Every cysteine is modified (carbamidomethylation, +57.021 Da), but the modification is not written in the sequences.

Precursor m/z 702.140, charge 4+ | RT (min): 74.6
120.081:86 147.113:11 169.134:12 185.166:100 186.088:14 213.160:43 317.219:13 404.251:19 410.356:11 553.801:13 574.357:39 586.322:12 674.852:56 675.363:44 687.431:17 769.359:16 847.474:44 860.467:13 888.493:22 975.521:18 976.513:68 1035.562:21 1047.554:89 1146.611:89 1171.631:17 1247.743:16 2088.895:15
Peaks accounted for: 147.113 -> y1 +K; 317.219 -> y3 +GL; 404.251 -> y4 +S; 574.357 -> y6 +GL; 847.474 -> y8 +CL; 976.513 -> y9 +E; 1047.554 -> y10 +A; 1146.611 -> y11 +V; 213.160 -> b2 +VL; 185.166 -> a2; 186.088 -> int. GQ; 120.081 -> F immonium
Assignment: VLPLLLHGDAAFAGQGVVAECLGLSGLK (0.90)
PTMs: only the fixed ones
Elemental formula: C127H209N33O36S
Monoisotopic mass: 2804.5259 Da
Backbone bonds with an ion: 9 of 27
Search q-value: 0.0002
Protein match: 2-oxoglutarate dehydrogenase E1 component (sucA, Q57AX5)
Position in protein: 405-432
Species: Brucella abortus
Residues the ladder does not order: V1-L2, P3-V17, C21-L22, G23-L24, G26-L27

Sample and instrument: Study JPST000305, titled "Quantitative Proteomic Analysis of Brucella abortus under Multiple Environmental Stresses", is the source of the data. Sample from Brucella abortus. Conditions of this sample: strain: 104-M; material: cells. Digestion enzyme: trypsin. The data come from Q Exactive.